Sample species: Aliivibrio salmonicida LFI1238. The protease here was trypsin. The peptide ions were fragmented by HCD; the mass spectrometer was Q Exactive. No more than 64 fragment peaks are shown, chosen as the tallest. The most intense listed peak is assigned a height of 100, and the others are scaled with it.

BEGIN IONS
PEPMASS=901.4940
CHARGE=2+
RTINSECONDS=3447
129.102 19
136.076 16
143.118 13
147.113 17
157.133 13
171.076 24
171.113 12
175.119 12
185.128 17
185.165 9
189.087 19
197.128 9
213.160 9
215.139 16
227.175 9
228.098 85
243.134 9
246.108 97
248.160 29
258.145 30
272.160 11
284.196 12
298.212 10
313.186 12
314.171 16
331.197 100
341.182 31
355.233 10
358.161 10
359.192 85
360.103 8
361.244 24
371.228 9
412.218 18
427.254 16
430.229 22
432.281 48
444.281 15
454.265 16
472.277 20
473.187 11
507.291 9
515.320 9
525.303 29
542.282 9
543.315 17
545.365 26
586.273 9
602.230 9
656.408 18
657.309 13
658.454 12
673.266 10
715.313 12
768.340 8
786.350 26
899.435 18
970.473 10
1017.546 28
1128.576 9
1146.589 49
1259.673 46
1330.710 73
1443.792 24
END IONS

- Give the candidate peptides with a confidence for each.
  TSGLIALEDDELLALTK, probability 99%

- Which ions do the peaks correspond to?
  a4 = 331.197 | b3 = 246.108 | b4 = 359.192 | b3-H2O = 228.098 | y12 = 1330.710 | y10 = 1146.589 | y4 = 432.281 | y11 = 1259.673 | b4-H2O = 341.182 | SGL internal = 258.145 | b6-H2O = 525.303 | y2 = 248.160 | y9 = 1017.546 | y5 = 545.365 | y3 = 361.244 | y13 = 1443.792 | b2-H2O = 171.076 | b5 = 472.277 | y1-H2O = 129.102 | b2 = 189.087 | IA internal = 185.128 | y1 = 147.113 | b6 = 543.315 | ALE internal = 314.171 | b5-H2O = 454.265 | IALE internal = 427.254 | LT internal = 215.139 | a5 = 444.281 | GL-CO internal = 143.118 | IA-CO internal = 157.133 | y6 = 658.454 | GL internal = 171.113 | GLI internal = 284.196 | LEDD internal = 473.187 | LED internal = 358.161 | GLIA internal = 355.233 | LIA internal = 298.212 | a6 = 515.320 | LE internal = 243.134 | LI internal = 227.175 | LT-H2O internal = 197.128 | y10-H2O = 1128.576 | SGLI internal = 371.228 | EDD internal = 360.103

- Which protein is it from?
  HTH-type transcriptional regulator, tetR-family (VSAL_I0267, B6EPH2), residues 137 to 153.

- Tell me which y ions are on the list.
  y1, y2, y3, y4, y5, y6, y9, y10, y11, y12 and y13.

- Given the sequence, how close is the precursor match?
  Calculated m/z: 901.4933; error: +0.8 ppm.